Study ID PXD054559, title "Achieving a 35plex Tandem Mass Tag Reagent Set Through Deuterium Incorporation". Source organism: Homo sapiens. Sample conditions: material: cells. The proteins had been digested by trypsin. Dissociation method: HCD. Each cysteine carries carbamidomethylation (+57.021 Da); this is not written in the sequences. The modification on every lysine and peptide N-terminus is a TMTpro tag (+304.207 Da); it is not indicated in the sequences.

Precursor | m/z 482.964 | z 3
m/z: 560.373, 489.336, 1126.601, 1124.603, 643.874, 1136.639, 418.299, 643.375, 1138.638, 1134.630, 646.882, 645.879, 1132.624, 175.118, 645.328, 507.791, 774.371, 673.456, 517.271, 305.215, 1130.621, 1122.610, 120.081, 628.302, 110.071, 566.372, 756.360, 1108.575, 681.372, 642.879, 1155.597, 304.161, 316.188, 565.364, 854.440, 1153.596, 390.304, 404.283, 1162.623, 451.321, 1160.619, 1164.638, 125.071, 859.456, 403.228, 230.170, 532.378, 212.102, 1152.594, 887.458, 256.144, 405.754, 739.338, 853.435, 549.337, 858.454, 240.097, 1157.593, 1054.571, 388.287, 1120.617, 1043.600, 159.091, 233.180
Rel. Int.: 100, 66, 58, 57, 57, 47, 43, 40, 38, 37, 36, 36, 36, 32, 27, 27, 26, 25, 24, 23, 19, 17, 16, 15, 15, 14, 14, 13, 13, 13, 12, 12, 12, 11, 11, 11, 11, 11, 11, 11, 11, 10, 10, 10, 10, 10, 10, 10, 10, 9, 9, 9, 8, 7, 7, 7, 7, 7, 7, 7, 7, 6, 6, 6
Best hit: none found
Measured neutral mass: 1445.870 Da